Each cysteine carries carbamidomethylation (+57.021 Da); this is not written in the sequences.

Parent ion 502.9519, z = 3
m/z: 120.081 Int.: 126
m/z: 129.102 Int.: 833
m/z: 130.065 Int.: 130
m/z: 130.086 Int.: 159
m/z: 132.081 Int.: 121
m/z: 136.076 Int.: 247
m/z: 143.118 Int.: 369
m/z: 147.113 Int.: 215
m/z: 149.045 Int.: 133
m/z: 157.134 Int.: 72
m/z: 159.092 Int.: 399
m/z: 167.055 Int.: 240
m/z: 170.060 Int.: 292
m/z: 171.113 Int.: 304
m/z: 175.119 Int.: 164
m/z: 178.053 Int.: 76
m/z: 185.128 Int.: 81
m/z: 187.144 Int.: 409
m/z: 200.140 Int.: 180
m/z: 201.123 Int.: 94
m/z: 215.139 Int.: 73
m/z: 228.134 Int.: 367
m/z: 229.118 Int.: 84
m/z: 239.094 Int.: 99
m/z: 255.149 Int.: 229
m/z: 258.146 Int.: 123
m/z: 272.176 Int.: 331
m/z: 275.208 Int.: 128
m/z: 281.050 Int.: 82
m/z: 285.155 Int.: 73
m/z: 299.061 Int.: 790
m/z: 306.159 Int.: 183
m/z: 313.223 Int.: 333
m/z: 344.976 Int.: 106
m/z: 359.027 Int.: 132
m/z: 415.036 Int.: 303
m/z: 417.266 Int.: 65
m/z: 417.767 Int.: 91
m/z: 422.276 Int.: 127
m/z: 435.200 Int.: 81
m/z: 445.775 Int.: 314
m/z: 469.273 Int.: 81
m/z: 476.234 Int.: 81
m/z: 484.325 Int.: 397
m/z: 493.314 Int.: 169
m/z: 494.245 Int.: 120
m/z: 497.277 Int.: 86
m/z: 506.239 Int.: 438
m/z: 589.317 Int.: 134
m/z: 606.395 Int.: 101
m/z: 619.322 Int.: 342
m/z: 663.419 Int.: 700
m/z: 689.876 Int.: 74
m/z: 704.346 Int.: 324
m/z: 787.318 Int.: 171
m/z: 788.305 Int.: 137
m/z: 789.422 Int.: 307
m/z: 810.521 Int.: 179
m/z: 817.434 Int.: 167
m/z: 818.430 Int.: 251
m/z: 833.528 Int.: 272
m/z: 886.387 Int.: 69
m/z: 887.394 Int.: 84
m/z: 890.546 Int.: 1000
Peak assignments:
- y1, 175.119
- y4, 484.325
- y7, 810.521
- y11^2, 689.876
- precursor-NH3^3, 497.277
- imm(Y), 136.076
Putative peptide: KYNQYPTKPVIR
Reliability: fairly high
Mods: none | Formula: C70H111N19O18 | Bonds covered: 4 of 11 | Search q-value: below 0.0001 | Organism: Staphylococcus aureus | Measured neutral mass: 1505.834 Da | Residues the ladder does not order: Y2-Y5, P6-K8, P9-I11
Probable co-eluting peptide: NKENADDVIAEMR, charge 3, m/z 502.24; its peaks: y2 306.159, y3 435.200, y4 506.239, y5 619.322, b7 787.318, b8 886.387

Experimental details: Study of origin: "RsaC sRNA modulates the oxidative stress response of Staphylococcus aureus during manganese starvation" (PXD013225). The sample was sourced from Staphylococcus aureus. Sample conditions: material: cytoplasmic proteins; method: label-free nanoLC-MS/MS. Digestion enzyme: trypsin.